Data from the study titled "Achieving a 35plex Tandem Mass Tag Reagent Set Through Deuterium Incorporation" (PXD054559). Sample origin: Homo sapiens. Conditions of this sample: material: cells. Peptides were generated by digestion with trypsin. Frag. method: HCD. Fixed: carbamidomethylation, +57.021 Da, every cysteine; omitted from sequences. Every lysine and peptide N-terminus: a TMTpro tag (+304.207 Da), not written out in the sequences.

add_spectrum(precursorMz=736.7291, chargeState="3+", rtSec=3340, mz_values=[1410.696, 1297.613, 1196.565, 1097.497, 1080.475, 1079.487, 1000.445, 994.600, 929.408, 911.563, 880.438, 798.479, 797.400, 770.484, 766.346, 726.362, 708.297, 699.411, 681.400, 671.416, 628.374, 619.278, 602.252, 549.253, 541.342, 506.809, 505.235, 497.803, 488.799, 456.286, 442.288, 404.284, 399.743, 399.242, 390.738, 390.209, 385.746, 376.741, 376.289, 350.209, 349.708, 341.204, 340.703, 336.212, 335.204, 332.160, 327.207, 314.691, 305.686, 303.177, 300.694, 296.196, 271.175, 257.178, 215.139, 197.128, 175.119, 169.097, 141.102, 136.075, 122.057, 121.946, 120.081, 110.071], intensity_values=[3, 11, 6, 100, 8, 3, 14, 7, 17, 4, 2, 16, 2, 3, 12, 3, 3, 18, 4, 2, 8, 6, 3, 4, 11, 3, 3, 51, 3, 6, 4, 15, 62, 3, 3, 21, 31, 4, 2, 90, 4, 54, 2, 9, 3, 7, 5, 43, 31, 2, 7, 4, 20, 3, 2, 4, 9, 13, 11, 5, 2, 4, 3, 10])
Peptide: VHSAVITVPAYFNDSQR
Match probability: 0.99
Modified residues: only the fixed ones | Molecular formula: C93[13C]7H155N25[15N]2O29 | Monoisotopic mass: 2207.1660 Da | Mass error: -0.2 ppm | Neutral mass: 2207.165 Da | Stretches of unproven order: none
Assignments:
m/z 110.071: imm H
m/z 120.081: imm F
m/z 136.075: imm Y
m/z 141.102: internal-PA-CO
m/z 169.097: internal-PA
m/z 175.119: y1
m/z 197.128: internal-VP
m/z 215.139: internal-IT
m/z 271.175: b2(2+)
m/z 303.177: y2
m/z 305.686: b3-H2O(2+)
m/z 314.691: b3(2+)
m/z 332.160: internal-PAY
m/z 341.204: b4-H2O(2+)
m/z 350.209: b4(2+)
m/z 376.289: a1
m/z 390.209: y3
m/z 390.738: b5-H2O(2+)
m/z 399.743: b5(2+)
m/z 404.284: b1
m/z 456.286: b6(2+)
m/z 497.803: b7-H2O(2+)
m/z 505.235: y4
m/z 506.809: b7(2+)
m/z 541.342: b2
m/z 549.253: y9(2+)
m/z 602.252: y5-NH3
m/z 619.278: y5
m/z 628.374: b3
m/z 671.416: a4
m/z 681.400: b4-H2O
m/z 699.411: b4
m/z 708.297: internal-PAYFND
m/z 766.346: y6
m/z 770.484: a5
m/z 798.479: b5
m/z 911.563: b6
m/z 929.408: y7
m/z 994.600: b7-H2O
m/z 1000.445: y8
m/z 1079.487: y9-H2O
m/z 1080.475: y9-NH3
m/z 1097.497: y9
m/z 1196.565: y10
m/z 1297.613: y11
m/z 1410.696: y12